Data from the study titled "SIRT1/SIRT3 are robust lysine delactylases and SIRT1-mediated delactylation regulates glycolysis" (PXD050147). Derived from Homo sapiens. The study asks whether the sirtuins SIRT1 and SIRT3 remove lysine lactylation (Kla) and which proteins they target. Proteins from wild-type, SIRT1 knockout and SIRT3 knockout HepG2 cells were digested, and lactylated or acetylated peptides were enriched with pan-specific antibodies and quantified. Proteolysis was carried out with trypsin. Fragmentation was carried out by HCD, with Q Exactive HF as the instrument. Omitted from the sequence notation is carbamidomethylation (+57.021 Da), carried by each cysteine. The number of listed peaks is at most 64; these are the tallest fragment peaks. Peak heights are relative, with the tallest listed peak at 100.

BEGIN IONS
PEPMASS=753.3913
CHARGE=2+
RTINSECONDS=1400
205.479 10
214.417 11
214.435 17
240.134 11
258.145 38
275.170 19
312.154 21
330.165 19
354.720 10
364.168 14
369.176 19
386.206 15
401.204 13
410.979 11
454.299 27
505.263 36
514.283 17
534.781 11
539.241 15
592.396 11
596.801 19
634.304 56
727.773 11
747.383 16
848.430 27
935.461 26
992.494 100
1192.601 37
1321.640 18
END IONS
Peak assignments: {"y2 +QK": 275.170, "y4 +TE": 505.263, "y5 +E": 634.304, "y6 +I": 747.383, "y7 +T": 848.430, "y8 +S": 935.461, "y10 +K[Lactyl]G": 1192.601, "y10^2": 596.801, "y11 +E": 1321.640, "b4": 514.283, "y2-17": 258.145, "int(EK[Lactyl]-18)": 312.154, "int(EK[Lactyl])": 330.165, "int(AEK[Lactyl])": 401.204}
Best match: IAEK[Lactyl]GSTIETEQK
Certainty: moderate
Precursor neutral mass: 1504.768 Da